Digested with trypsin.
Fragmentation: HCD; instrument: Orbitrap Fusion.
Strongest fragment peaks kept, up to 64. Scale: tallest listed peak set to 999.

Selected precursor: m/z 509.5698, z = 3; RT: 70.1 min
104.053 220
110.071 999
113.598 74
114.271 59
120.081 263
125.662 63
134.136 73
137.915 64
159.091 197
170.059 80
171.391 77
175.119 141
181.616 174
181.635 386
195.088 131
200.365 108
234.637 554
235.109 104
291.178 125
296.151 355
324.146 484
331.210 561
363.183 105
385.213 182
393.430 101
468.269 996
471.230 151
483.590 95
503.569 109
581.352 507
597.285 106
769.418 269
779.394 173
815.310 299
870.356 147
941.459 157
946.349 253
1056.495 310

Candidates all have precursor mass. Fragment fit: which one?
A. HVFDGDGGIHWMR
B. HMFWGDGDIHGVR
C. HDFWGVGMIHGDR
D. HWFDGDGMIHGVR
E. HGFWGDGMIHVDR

D, which is HWFDGDGMIHGVR. Series b and y, matched ions: 1 for A, 7 for B, 3 for C, 14 for D and 2 for E.

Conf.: secure, 99%
Marked peaks: 104.053: imm. M | 110.071: imm. H | 120.081: imm. F | 159.091: imm. W | 175.119: y1 | 195.088: internal-HG | 234.637: y4++ | 291.178: y5++ | 296.151: a2 | 324.146: b2 | 331.210: y3 | 385.213: y7++ | 468.269: y4 | 471.230: y9++ | 503.569: p-H2O+++ | 581.352: y5 | 769.418: y7 | 815.310: b7 | 941.459: y9 | 946.349: b8 | 1056.495: y10